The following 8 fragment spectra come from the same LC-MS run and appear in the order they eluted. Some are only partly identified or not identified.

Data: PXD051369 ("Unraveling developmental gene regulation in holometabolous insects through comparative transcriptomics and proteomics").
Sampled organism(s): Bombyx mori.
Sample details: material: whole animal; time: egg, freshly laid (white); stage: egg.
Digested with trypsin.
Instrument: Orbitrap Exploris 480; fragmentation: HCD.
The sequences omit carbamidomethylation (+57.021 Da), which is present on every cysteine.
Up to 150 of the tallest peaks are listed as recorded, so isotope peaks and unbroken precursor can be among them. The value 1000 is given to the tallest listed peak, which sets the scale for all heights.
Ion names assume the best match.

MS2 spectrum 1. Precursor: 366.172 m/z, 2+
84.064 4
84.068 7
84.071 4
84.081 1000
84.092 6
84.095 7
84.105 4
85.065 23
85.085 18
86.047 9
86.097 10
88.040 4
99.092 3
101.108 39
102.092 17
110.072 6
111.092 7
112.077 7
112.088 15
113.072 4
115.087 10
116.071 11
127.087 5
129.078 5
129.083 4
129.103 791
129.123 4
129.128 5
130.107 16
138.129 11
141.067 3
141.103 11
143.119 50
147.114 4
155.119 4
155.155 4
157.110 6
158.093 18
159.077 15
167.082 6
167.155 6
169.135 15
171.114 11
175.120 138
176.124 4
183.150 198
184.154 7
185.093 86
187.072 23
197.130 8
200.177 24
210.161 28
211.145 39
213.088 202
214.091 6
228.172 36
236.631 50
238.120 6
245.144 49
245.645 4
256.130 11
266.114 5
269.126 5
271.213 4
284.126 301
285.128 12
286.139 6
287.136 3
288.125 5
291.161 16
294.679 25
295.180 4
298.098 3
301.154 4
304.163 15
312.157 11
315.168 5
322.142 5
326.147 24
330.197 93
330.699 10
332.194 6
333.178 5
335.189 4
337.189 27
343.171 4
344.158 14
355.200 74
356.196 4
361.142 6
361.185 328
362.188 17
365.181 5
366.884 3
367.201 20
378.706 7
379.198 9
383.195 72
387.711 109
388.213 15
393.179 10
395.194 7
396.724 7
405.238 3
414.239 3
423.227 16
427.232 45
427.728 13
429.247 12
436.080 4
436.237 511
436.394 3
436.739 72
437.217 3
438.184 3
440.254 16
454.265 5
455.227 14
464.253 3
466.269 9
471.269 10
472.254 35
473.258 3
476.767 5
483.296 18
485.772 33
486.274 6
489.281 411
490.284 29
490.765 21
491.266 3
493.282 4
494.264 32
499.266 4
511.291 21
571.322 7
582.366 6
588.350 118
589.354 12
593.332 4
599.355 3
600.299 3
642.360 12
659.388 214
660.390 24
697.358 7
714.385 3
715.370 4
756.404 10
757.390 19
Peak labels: -
Putative peptide: no confident match
Several fragments fit a peptide of similar m/z: KVPDAVKGER, 3+, precursor 366.88. Ions: y1 175.120, b2 228.172, y2 304.163, y3 361.185, y4 489.281, b5 511.291, y5 588.350, y6 659.388

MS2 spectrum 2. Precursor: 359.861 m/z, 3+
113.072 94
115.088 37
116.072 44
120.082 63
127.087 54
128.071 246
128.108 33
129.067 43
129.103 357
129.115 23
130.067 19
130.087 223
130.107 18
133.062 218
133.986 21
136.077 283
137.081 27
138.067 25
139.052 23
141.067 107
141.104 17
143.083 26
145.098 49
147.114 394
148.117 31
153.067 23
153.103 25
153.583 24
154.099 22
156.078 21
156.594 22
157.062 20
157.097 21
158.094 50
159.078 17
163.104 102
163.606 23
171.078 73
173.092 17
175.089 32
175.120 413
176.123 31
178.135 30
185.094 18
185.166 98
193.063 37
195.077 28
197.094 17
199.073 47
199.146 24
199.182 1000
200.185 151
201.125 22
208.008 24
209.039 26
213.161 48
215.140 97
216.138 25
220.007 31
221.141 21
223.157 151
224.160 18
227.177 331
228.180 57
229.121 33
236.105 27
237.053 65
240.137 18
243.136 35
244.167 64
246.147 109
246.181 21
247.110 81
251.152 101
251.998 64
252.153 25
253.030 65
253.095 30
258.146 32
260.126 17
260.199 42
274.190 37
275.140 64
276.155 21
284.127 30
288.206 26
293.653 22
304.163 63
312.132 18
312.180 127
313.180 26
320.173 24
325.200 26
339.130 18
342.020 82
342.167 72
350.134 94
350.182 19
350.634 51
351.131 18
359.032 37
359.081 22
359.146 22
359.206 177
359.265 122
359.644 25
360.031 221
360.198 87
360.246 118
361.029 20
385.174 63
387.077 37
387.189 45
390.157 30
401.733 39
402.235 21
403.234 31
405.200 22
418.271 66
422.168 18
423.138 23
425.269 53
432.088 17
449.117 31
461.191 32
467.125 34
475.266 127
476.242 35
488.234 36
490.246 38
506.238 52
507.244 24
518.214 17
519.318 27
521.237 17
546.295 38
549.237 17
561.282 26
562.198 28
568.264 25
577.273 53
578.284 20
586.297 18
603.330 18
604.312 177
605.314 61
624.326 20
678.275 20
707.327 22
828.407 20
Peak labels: -
Putative peptide: no reliable match

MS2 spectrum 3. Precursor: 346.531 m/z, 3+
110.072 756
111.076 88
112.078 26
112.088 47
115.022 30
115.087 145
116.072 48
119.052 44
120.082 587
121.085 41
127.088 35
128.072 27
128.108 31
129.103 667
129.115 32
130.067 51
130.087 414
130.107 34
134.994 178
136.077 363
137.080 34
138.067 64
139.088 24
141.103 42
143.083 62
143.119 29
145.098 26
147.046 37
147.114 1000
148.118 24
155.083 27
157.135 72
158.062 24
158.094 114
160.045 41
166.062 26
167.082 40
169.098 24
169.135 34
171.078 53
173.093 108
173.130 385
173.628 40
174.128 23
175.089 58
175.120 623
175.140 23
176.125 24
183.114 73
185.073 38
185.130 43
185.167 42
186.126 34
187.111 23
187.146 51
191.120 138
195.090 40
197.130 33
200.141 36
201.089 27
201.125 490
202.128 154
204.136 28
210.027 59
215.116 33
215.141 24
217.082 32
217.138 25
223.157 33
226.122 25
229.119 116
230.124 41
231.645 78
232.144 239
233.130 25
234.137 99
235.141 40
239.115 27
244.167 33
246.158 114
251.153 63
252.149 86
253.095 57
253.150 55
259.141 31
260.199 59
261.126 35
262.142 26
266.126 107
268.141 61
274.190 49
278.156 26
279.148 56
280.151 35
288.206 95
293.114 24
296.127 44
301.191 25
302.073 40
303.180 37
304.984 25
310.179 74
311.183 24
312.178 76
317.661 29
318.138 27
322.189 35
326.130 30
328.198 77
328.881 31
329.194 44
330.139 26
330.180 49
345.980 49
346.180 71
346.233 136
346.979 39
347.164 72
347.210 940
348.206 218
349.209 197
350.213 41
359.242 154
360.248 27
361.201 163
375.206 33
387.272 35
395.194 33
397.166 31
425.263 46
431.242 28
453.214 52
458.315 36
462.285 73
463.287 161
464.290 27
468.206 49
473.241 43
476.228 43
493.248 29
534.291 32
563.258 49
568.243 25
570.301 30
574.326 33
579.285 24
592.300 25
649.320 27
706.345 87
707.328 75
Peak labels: -
Putative peptide: not identified

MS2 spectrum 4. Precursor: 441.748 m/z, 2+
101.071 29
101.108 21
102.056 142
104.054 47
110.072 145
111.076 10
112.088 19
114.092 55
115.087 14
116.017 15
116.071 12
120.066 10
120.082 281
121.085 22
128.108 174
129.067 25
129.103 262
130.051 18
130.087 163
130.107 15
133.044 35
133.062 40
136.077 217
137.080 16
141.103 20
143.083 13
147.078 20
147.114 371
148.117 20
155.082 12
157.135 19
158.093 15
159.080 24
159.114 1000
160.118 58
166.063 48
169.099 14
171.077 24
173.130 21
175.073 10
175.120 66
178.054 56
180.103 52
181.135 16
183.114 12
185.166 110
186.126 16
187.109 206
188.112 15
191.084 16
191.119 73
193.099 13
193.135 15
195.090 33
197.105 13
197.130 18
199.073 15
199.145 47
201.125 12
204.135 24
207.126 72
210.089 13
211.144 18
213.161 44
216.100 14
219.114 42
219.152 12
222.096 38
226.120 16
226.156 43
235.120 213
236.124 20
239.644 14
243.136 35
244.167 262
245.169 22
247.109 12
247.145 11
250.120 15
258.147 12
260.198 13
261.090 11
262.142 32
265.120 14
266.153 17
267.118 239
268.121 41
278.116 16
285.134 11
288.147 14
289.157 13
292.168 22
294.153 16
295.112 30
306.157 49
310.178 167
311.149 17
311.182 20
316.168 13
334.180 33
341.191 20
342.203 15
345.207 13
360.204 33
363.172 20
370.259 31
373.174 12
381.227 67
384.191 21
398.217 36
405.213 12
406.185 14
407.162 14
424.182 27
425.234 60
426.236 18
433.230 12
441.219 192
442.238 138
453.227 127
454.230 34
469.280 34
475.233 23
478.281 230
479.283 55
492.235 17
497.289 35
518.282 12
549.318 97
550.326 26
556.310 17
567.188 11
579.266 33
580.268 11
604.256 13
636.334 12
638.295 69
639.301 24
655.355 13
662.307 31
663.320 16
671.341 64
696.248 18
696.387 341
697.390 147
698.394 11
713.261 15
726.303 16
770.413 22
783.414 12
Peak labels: -
Putative peptide: not identified

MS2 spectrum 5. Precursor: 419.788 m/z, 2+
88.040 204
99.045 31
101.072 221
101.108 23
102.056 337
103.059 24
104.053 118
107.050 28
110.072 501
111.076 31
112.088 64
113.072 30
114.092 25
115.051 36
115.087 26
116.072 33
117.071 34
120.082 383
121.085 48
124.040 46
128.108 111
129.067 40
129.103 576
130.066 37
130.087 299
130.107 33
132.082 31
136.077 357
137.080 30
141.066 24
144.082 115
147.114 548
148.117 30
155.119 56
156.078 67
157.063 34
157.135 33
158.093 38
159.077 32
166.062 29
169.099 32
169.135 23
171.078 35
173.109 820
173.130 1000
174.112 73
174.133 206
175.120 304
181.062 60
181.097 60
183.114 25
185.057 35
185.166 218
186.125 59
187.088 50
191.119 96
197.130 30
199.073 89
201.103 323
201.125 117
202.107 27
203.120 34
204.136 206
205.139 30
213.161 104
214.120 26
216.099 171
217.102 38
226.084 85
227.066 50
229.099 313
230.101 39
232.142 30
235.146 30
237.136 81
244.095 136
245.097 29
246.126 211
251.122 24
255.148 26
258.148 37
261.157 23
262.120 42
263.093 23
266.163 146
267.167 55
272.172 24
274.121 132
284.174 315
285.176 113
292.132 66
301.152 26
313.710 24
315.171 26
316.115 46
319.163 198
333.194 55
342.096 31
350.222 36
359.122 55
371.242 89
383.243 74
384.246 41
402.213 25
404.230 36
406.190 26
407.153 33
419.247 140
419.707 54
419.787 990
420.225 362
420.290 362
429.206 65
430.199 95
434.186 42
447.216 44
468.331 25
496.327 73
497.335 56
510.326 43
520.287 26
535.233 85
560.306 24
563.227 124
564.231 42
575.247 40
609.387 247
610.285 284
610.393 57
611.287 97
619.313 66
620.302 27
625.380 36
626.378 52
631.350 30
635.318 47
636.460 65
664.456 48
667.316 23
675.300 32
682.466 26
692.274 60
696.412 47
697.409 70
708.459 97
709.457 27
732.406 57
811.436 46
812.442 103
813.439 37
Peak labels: -
Putative peptide: unassigned

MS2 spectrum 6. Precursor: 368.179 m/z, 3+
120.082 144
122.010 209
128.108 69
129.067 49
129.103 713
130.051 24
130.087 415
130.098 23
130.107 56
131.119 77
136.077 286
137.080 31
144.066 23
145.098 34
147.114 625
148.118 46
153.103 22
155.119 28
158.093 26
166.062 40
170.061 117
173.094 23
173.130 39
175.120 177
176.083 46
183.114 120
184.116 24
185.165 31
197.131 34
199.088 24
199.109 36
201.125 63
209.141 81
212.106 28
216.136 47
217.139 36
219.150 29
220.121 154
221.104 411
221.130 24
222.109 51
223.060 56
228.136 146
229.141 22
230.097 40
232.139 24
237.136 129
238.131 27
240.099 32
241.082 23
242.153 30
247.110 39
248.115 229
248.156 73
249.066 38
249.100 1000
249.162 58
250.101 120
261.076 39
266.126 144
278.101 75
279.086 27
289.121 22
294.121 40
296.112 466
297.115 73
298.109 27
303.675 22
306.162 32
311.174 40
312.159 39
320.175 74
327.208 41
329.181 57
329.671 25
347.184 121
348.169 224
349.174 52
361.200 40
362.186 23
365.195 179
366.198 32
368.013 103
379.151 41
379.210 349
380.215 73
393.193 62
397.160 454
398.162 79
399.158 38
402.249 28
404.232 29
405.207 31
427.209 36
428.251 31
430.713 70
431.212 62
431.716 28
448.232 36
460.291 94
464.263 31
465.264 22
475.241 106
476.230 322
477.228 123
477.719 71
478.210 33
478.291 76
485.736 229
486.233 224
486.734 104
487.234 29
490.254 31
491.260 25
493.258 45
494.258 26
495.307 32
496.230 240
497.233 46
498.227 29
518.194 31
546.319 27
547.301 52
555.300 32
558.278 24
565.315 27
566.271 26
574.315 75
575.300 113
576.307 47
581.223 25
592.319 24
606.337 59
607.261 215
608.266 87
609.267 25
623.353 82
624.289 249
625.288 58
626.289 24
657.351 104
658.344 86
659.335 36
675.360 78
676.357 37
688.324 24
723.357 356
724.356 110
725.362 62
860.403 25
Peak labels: -
Putative peptide: none found

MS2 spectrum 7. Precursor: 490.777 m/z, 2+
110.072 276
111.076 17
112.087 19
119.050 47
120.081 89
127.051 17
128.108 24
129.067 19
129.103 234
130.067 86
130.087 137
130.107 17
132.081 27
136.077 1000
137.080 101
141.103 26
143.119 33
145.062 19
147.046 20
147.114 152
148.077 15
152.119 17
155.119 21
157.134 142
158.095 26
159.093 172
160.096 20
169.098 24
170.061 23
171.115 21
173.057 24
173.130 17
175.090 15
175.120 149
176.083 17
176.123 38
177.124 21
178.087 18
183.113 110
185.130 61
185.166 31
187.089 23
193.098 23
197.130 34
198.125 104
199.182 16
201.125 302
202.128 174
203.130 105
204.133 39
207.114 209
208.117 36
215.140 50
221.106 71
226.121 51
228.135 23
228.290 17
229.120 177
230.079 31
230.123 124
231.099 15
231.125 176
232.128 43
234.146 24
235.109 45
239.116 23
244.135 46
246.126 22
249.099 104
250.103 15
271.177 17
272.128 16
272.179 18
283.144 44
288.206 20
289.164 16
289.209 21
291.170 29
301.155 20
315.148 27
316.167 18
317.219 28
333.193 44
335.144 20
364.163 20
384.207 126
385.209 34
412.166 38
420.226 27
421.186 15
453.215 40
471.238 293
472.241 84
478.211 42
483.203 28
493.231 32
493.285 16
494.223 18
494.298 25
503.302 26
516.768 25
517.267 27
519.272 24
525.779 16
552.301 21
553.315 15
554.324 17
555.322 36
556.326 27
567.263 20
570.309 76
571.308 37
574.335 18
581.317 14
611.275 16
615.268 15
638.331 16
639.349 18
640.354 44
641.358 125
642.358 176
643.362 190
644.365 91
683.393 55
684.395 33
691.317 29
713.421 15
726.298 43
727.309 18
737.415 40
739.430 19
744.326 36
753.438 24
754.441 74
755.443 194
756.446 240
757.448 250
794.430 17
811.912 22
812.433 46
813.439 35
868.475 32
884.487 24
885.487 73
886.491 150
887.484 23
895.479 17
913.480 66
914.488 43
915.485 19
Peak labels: -
Putative peptide: none found

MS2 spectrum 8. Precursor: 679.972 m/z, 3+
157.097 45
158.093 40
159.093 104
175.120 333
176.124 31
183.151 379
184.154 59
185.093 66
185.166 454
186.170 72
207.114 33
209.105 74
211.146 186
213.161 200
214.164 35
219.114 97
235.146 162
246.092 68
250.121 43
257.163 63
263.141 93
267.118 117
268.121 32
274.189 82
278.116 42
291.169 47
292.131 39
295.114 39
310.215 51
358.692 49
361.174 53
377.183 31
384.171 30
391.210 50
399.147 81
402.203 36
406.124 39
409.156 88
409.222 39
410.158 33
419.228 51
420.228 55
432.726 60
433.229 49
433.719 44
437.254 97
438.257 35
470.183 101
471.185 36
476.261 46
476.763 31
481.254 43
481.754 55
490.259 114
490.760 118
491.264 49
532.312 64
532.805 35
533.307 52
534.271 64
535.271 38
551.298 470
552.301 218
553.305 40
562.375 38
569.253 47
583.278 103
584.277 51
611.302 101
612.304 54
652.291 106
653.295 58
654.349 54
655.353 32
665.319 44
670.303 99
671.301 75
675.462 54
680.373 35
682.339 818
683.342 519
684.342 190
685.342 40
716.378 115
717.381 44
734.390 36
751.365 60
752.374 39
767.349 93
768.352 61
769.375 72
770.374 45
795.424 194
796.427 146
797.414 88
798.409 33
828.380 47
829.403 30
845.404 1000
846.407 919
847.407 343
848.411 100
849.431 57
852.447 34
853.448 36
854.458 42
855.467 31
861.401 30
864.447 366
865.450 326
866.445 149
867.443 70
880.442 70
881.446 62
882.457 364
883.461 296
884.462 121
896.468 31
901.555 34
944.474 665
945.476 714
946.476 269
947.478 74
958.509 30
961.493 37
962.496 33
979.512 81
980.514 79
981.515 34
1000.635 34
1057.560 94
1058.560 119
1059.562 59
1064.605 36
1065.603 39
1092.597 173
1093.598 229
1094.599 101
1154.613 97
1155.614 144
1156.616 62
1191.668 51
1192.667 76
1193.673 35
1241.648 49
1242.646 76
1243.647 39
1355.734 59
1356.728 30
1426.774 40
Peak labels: -
Putative peptide: unidentified